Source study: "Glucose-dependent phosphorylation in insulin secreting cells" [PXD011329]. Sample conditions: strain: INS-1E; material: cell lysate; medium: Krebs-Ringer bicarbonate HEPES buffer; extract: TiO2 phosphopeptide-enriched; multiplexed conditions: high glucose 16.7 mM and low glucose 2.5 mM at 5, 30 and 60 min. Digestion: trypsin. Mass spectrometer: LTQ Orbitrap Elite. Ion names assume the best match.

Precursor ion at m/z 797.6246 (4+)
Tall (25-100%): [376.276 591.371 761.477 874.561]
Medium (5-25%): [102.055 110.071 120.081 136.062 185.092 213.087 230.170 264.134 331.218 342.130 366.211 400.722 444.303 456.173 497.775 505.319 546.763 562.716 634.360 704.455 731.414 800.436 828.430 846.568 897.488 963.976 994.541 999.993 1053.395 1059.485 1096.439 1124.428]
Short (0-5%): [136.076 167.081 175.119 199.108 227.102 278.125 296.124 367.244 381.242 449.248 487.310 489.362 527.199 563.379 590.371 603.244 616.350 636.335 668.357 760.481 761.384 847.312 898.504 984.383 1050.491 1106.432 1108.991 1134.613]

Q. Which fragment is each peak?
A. 102.055: E immonium, 110.071: H immonium, 120.081: F immonium, 185.092: int(PD-CO), 199.108: int(PE-CO), 213.087: int(PD), 227.102: int(PE), 230.170: cleaved tag, 331.218: b1, 342.130: int(PDE), 366.211: y4 2+, 376.276: y1, 400.722: y5-H3PO4 2+, 444.303: b2, 449.248: y6-H3PO4 2+, 456.173: int(PDEN), 487.310: y2-H2O, 497.775: y7-H3PO4 2+, 505.319: y2, 546.763: y7 2+, 563.379: a3, 591.371: b3, 603.244: int(PDENF), 616.350: y3-H2O, 634.360: y3, 704.455: b4, 731.414: y4, 761.477: b5, 800.436: y5-H3PO4, 846.568: a6, 874.561: b6, 897.488: y6-H3PO4, 963.976: b15-H3PO4 2+, 994.541: y7-H3PO4

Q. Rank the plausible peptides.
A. [+229.1629]-TLFLGIPDENFEDHS[+79.9663]APPS[+79.9663]PEEK[+229.1629]
Probability: 99%

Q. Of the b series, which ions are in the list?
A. b1, b2, b3, b4, b5 and b6.